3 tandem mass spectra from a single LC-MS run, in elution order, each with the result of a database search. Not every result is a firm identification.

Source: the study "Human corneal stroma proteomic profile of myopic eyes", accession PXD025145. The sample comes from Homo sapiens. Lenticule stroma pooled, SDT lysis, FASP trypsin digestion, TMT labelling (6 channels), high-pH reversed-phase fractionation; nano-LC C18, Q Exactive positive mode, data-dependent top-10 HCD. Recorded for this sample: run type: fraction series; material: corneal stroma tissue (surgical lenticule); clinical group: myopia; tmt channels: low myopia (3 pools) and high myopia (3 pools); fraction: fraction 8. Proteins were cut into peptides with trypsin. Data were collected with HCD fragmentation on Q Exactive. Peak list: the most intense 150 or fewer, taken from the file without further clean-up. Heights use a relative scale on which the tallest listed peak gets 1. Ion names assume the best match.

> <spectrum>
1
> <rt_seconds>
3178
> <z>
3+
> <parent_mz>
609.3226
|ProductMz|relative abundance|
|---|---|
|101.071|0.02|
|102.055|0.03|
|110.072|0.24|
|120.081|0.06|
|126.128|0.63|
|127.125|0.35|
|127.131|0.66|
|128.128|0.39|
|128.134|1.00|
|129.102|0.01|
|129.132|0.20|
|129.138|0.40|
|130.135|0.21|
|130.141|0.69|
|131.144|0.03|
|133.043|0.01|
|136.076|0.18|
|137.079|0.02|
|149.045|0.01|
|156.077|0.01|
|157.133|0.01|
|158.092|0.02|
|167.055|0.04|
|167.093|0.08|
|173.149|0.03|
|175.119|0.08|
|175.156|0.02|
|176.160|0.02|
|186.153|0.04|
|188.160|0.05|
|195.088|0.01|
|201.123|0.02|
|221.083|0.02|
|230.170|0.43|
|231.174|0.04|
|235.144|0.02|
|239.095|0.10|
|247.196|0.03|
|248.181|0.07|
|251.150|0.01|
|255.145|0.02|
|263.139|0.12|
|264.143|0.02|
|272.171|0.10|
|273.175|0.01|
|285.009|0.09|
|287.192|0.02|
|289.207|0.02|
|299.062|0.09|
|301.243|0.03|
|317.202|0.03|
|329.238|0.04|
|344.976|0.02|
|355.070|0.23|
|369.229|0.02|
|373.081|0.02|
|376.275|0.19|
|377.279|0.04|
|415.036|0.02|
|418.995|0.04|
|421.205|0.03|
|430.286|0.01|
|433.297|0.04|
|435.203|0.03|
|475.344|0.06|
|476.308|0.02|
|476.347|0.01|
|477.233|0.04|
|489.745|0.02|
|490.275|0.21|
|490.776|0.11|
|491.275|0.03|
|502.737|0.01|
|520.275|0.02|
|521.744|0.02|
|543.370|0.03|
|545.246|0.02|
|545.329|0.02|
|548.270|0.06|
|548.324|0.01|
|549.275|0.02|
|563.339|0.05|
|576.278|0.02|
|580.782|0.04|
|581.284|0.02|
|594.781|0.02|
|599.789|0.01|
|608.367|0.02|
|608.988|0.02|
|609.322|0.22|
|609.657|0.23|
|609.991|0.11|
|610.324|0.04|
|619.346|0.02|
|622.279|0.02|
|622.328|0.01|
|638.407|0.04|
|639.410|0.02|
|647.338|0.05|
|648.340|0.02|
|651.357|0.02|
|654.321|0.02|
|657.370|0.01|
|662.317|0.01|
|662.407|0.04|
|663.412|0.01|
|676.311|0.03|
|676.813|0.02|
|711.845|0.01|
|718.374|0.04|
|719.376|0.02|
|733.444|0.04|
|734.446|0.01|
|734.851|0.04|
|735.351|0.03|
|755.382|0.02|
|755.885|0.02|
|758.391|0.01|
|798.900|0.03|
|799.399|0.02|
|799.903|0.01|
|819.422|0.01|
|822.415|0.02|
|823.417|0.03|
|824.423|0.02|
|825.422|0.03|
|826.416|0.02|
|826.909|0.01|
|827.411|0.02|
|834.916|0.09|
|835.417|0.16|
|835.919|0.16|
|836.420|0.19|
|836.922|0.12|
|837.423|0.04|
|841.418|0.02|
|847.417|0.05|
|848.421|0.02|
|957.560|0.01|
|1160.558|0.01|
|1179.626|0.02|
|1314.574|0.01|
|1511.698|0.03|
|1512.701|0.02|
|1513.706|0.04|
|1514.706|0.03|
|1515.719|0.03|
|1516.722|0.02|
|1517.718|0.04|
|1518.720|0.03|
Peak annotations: 376.275 is y1 +K[TMT6plex]; 475.344 is y2 +V; 638.407 is y3 +Y; 957.560 is y6 +YGV; 1179.626 is y8 +AE[Cation:Na]; 755.382 is y11²⁺ +C[Carbamidomethyl]AV; 317.202 is b1 +[TMT6plex]-S; 477.233 is b2 +C[Carbamidomethyl]; 548.270 is b3 +A; 647.338 is b4 +V; 718.374 is b5 +A; 289.207 is a1; 520.275 is a3; 619.346 is a4; 609.322 is precursor³⁺; 133.043 is imm(C(cam)); 136.076 is imm(Y); 230.170 is whole tag; 126.128 is reporter; 127.125 is reporter; 127.131 is reporter; 128.128 is reporter; 128.134 is reporter; 129.132 is reporter; 129.138 is reporter; 130.135 is reporter; 130.141 is reporter; 131.144 is reporter; 137.079 is imm(Y)+i; 231.174 is whole tag+i; 377.279 is y1+i; 476.347 is y2+i; 549.275 is b3+i; 609.657 is precursor³⁺+i; 609.991 is precursor³⁺+2i; 610.324 is precursor³⁺+3i; 639.410 is y3+i; 648.340 is b4+i; 719.376 is b5+i; 755.885 is y11²⁺+i
Assignment: [TMT6plex]-SC[Carbamidomethyl]AVAEYGVYVK[TMT6plex] with a sodium ion in place of a proton (+21.982 Da) (unlocalised)
Probability: 0.75

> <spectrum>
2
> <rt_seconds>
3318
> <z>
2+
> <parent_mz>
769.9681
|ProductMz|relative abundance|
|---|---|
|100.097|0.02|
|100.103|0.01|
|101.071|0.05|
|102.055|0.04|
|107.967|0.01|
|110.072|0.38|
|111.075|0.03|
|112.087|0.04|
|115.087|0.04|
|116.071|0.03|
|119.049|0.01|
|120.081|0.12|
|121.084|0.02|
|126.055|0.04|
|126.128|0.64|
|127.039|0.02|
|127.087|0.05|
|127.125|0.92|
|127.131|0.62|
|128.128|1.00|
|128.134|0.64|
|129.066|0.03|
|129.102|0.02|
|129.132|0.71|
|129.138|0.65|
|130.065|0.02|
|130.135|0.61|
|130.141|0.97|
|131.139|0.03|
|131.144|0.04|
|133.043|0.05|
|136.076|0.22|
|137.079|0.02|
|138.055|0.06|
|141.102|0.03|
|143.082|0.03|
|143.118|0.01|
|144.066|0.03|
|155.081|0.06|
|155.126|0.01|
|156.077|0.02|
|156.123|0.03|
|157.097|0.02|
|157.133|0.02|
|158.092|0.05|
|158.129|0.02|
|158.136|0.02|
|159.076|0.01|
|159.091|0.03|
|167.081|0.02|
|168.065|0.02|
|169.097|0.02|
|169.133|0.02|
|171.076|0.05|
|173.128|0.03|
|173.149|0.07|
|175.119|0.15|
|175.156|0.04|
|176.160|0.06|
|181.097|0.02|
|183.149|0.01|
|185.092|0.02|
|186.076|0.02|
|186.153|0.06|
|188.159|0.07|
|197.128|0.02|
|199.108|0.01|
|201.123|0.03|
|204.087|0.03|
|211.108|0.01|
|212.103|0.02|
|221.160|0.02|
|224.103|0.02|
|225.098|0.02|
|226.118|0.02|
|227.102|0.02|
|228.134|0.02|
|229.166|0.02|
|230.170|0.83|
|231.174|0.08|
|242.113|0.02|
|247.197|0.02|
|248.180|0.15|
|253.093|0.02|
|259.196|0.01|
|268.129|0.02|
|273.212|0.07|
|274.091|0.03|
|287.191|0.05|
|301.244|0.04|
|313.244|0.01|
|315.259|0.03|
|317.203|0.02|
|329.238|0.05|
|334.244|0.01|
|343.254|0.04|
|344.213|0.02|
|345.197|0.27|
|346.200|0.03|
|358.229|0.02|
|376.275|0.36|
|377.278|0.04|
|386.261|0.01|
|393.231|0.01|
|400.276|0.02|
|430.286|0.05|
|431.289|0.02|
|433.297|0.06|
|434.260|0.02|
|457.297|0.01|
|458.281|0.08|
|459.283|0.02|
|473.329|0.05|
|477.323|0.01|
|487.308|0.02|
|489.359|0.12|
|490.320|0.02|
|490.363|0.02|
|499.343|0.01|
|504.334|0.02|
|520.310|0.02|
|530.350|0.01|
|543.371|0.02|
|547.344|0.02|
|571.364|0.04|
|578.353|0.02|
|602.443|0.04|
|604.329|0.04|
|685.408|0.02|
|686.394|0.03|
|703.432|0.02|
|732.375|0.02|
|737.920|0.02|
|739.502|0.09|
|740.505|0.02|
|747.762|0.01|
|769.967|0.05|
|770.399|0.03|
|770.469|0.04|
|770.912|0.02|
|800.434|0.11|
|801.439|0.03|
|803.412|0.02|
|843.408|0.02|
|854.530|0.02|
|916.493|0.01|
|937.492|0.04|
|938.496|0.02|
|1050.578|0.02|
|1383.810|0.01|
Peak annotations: 376.275 is y1 +K[TMT6plex]; 489.359 is y2 +L; 602.443 is y3 +I; 739.502 is y4 +H; 854.530 is y5 +N[Deamidated]; 345.197 is b1 +[TMT6plex]-D; 458.281 is b2 +L; 571.364 is b3 +L; 685.408 is b4 +N; 800.434 is b5 +N[Deamidated]; 937.492 is b6 +H; 1050.578 is b7 +I; 317.203 is a1; 430.286 is a2; 543.371 is a3; 769.967 is precursor²⁺; 110.072 is imm(H); 230.170 is whole tag; 126.128 is reporter; 127.125 is reporter; 127.131 is reporter; 128.128 is reporter; 128.134 is reporter; 129.132 is reporter; 129.138 is reporter; 130.135 is reporter; 130.141 is reporter; 131.139 is reporter; 131.144 is reporter; 111.075 is imm(H)+i; 231.174 is whole tag+i; 346.200 is b1+i; 377.278 is y1+i; 431.289 is a2+i; 459.283 is b2+i; 490.363 is y2+i; 740.505 is y4+i; 770.469 is precursor²⁺+i; 801.439 is b5+i; 938.496 is b6+i
Assignment: [TMT6plex]-DLLNN[Deamidated]HILK[TMT6plex]
Probability: 0.98
Modified residues: a TMT 6/10/11-plex tag on the N-terminus, deamidation on N5 and a TMT 6/10/11-plex tag on K9
Chemical formula: C64[13C]8H121N15[15N]2O19
Precursor mass error: -1.1 ppm
Explained intensity: 74%

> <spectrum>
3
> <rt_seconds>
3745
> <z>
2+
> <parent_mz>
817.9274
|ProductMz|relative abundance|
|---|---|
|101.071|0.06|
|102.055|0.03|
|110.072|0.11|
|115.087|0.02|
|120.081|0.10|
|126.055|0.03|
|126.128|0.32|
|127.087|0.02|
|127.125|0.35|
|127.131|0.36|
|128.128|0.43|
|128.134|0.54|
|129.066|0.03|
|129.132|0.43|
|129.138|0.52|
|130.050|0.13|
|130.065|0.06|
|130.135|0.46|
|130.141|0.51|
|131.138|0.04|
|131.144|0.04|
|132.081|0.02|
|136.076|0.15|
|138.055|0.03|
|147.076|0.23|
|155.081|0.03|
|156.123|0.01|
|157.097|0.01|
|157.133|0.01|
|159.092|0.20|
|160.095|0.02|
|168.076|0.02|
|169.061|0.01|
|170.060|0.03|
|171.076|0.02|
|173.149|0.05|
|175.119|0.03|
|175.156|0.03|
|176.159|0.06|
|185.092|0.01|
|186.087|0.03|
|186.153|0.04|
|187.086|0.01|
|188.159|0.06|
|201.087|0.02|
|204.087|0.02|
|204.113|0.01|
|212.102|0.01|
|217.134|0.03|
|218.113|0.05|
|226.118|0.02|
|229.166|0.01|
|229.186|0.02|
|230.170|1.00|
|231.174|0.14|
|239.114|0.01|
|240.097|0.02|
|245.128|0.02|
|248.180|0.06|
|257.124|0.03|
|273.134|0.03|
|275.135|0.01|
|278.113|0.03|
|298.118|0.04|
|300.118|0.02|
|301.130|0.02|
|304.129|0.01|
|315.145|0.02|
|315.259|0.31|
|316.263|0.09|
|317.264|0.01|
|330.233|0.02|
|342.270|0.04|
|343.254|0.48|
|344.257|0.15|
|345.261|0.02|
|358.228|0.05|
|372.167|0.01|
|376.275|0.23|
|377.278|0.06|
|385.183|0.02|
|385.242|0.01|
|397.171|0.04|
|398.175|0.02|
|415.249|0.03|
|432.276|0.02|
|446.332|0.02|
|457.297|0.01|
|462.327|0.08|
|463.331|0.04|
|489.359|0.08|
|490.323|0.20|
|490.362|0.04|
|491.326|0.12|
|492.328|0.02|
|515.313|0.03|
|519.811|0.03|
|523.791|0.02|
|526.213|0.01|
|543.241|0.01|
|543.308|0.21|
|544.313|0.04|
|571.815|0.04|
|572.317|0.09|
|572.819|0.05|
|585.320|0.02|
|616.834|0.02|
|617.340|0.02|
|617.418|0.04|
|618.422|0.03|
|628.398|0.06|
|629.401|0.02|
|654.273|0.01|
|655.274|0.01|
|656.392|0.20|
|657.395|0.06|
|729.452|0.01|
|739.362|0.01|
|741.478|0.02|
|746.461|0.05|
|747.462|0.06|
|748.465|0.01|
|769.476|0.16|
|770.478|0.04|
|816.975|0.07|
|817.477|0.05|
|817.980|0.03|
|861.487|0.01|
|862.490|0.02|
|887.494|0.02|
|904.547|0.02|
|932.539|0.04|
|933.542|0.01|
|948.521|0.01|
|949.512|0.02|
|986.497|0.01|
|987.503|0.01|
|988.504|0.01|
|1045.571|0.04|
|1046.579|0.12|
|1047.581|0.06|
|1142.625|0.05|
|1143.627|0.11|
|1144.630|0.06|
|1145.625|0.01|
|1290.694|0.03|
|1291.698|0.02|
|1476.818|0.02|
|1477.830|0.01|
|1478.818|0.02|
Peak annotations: 147.076 is y1 +Q; 218.113 is y2 +A; 275.135 is y3 +G; 358.228 is b1 +[TMT6plex]-Q; 415.249 is b2 +G; 543.308 is b3 +Q; 656.392 is b4 +I; 769.476 is b5 +I; 932.539 is b6 +Y; 1046.579 is b7 +N; 129.066 is y1-H2O; 201.087 is y2-NH3; 257.124 is y3-H2O; 385.183 is y4-H2O; 330.233 is a1; 515.313 is a3; 628.398 is a4; 741.478 is a5; 904.547 is a6; 372.167 is internal WQG; 101.071 is imm(Q); 136.076 is imm(Y); 159.092 is imm(W); 230.170 is whole tag; 126.128 is reporter; 127.125 is reporter; 127.131 is reporter; 128.128 is reporter; 128.134 is reporter; 129.132 is reporter; 129.138 is reporter; 130.135 is reporter; 130.141 is reporter; 131.138 is reporter; 131.144 is reporter; 160.095 is imm(W)+i; 231.174 is whole tag+i; 544.313 is b3+i; 629.401 is a4+i; 657.395 is b4+i; 770.478 is b5+i; 933.542 is b6+i; 1047.581 is b7+i
Assignment: [TMT6plex]-QGQIIYNWQGAQ
Probability: 0.99
Modified residues: a TMT 6/10/11-plex tag on the N-terminus
Chemical formula: C71[13C]4H112N19[15N]O21
Precursor mass error: -0.8 ppm
Explained intensity: 60%